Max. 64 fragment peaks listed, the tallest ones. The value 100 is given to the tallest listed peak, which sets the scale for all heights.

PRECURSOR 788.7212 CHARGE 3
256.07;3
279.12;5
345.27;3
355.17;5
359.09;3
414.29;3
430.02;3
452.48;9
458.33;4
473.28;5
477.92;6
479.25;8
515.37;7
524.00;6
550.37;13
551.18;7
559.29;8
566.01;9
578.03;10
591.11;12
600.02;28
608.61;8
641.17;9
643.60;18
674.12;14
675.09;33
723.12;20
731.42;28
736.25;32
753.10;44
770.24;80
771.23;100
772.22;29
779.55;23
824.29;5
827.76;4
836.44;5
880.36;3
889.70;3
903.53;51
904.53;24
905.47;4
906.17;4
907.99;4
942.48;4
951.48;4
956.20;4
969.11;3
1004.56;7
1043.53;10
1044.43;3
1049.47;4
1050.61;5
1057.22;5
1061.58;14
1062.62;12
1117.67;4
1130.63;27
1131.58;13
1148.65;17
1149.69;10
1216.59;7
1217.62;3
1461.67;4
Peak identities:
y8	903.53
y8^2	452.48
y9 +T	1004.56
y10 +G	1061.58
y11 +S	1148.65
y13^2 +TV	675.09
b10	1117.67
b10^2	559.29
b11 +V	1216.59
b11^2	608.61
b14 +SGT	1461.67
b14^2	731.42
b16^2 +PI	836.44
y3-H2O	345.27
y10-H2O	1043.53
y11-H2O	1130.63
y11-H2O^2	566.01
b3-NH3	256.07
b11-H2O^2	600.02
b12-H2O^2	643.60
b15-H2O^2	771.23
b20-H2O^2	1057.22
a5	473.28
y8 isotope	904.53
y10-H2O isotope	1044.43
y10 isotope	1062.62
y11-H2O isotope	1131.58
y11 isotope	1149.69
b11 isotope	1217.62
ID: NGTLDK[+58.0055]NSQTVSGTPITQTESK
Match confidence: 35%

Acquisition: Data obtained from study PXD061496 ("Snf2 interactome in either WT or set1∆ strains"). The sample was obtained from Saccharomyces cerevisiae. Sample details: material: Snf2-GFP affinity purification; extract: GFP nanobody pull-down, in-gel trypsin digest. The peptides result from digestion with trypsin. MS used: Orbitrap Fusion. Fragments were measured at unit resolution, so match them within 0.5 m/z.